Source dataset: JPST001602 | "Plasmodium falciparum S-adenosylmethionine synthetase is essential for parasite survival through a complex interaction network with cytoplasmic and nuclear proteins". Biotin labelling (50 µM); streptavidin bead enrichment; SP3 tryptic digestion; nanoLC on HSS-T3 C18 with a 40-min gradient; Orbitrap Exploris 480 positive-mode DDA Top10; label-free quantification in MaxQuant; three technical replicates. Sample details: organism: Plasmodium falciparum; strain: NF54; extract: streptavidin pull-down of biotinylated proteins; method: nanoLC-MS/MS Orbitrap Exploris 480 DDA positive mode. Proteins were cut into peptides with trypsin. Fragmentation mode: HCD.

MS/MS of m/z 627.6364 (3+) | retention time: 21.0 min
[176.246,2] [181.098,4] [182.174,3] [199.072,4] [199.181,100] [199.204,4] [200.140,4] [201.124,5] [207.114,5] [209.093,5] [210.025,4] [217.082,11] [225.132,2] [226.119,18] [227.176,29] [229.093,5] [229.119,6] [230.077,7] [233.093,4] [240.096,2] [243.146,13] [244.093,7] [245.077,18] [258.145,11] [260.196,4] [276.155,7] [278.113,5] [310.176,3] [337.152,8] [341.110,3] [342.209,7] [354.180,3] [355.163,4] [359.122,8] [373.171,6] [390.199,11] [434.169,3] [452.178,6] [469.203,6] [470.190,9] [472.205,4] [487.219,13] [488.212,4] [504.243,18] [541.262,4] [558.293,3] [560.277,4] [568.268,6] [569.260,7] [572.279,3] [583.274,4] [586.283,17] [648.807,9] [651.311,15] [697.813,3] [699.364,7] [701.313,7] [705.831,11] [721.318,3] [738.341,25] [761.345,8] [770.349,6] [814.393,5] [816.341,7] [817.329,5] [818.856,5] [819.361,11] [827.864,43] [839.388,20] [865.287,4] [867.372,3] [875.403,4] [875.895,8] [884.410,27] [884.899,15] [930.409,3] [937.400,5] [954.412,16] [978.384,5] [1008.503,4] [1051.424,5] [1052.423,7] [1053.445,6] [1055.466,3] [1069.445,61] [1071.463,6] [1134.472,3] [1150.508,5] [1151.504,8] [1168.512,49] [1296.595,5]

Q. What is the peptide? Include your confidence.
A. ILDENKVDDTSFNNEK
How sure: 0.99

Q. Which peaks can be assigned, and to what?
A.
- 199.181: a2
- 1069.445: y9
- 1168.512: y10
- 827.864: y14²⁺
- 227.176: b2
- 884.410: y15²⁺
- 738.341: y6
- 839.388: y7
- 504.243: y4
- 245.077: internal-DE
- 954.412: y8
- 651.311: y5
- 243.146: internal-NK
- 487.219: y4-NH3
- 217.082: internal-DT
- 705.831: y12²⁺
- 390.199: y3
- 258.145: y2-H2O
- 648.807: y11²⁺
- 875.895: y15-NH3²⁺
- 359.122: internal-DEN
- 761.345: y13-H2O²⁺
- 1052.423: y9-NH3
- 276.155: y2
- 244.093: internal-EN
- 229.119: internal-LD
- 770.349: y13²⁺
- 568.268: b5-NH3
- 373.171: y3-NH3
- 469.203: y8-NH3²⁺
- 1296.595: y11
- 937.400: y8-NH3
- 1150.508: y10-H2O
- 818.856: y14-H2O²⁺
- 1051.424: y9-H2O
- 201.124: internal-LD-CO
- 229.093: internal-NN
- 875.403: y15-H2O²⁺
- 472.205: internal-LDEN
- 199.072: internal-DT-H2O
- 341.110: internal-DEN-H2O
- 721.318: y6-NH3
- 572.279: b10²⁺

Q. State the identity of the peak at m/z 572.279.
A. Ion b10²⁺ is the peak at m/z 572.279: the first 10 residues (ILDENKVDDT), charge 2+.

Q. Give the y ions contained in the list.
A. y2, y3, y4, y5, y6, y7, y8, y9, y10, y11, y12, y13, y14 and y15.

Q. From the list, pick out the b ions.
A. b2 and b10.